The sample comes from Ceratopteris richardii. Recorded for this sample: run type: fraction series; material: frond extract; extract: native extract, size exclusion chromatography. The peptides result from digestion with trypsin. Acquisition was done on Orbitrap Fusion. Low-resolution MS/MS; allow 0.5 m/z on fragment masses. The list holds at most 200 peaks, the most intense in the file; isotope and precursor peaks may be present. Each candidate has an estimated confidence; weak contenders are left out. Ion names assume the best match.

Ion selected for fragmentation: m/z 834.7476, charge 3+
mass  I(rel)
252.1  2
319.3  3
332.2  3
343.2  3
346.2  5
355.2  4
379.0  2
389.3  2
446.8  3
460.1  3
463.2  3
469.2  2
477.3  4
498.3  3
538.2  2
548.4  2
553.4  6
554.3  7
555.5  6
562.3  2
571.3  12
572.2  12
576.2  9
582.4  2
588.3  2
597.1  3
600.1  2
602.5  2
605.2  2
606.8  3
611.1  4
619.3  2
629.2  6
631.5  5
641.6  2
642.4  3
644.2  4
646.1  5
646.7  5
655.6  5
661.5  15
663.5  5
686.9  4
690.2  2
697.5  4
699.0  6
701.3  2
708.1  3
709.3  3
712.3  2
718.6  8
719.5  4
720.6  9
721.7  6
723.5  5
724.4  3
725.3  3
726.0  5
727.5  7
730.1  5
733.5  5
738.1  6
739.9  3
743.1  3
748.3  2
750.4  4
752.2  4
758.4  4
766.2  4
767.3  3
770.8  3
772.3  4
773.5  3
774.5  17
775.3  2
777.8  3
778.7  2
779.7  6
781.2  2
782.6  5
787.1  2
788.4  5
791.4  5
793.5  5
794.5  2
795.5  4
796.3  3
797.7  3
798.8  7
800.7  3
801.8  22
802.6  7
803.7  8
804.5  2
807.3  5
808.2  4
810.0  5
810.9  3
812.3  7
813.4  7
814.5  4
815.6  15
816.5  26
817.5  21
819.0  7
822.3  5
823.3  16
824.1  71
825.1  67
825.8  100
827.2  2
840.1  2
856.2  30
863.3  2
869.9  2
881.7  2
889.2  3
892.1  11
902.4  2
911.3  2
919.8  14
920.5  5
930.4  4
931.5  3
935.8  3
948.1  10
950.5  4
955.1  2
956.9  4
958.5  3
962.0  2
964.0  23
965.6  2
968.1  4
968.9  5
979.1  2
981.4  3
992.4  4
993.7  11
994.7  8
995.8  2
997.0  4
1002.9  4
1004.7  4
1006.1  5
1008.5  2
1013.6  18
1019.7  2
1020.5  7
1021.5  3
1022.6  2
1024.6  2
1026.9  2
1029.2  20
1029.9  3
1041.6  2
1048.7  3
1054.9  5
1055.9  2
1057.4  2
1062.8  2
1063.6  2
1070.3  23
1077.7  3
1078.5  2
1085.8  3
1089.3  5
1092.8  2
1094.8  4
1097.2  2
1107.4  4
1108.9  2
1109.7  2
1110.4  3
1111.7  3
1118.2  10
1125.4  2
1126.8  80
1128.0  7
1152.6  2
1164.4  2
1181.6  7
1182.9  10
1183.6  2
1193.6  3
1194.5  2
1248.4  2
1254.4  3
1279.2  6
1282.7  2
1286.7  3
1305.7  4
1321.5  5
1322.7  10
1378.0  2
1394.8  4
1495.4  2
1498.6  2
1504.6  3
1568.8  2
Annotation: y12^2 (661.5) | y17^2 (892.1) | y19^2 (964.0) | y20^2 (1013.6) | y21^2 (1070.3) | y22^2 (1126.8) | y23^2 (1182.9) | b4 (477.3) | b5 (576.2) | b7 (720.6) | b10 (965.6) | b12 (1181.6)
What it could be:
1. HIILVGSMGGTDPNHHLNSFGNGK [probable, 90%]
PTMs: none
Calculated monoisotopic mass: 2501.2234 Da
Intensity explained: 16%
Bonds covered: 8 of 23
Observed mass: 2501.221 Da
Order not fixed by the main ion series: G6-S7, M8-G10, T11-D12, P13-K24